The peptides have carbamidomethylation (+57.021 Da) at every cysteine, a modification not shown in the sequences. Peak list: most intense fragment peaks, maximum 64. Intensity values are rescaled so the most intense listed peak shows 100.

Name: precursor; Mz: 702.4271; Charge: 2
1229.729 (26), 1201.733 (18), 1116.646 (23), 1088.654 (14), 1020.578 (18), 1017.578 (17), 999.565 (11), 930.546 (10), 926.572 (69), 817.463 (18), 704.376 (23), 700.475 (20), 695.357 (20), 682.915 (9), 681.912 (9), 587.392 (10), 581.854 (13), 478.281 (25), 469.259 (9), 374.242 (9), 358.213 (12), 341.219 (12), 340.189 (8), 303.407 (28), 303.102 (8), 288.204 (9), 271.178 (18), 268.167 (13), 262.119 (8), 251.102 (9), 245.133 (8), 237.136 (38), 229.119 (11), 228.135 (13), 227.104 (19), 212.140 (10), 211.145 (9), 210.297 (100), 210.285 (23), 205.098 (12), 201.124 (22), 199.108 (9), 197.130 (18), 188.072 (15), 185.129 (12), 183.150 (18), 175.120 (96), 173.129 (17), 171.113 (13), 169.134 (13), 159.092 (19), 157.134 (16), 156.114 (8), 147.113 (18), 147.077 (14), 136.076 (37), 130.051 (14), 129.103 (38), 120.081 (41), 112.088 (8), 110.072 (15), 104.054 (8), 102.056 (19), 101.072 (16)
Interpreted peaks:
Imm-Q: 101.07
Imm-E: 102.06
Imm-R-NH3: 112.09
y1: 175.12
a2: 197.13
y2-NH3: 271.18
y2: 288.20
int(PEL): 340.19
b4: 478.28
y10-NH3++: 581.85
y5: 587.39
y6: 700.48
b6: 704.38
b7: 817.46
y8: 926.57
b8: 930.55
b9-H2O: 999.57
b9: 1017.58
a10: 1088.65
b10: 1116.65
a11: 1201.73
b11: 1229.73
Best candidate: [Gln->pyro-Glu]-QLPRPELISVIR
Probability: 0.99
Precursor error: +7.1 ppm; Share of listed intensity explained: 39%; Bonds covered: 7 of 11; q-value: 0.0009; Organism: Drosophila melanogaster

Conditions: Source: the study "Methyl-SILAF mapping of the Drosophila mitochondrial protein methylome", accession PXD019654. Species of origin: Drosophila melanogaster. Cleavage enzyme: trypsin. How were the ions fragmented? By HCD.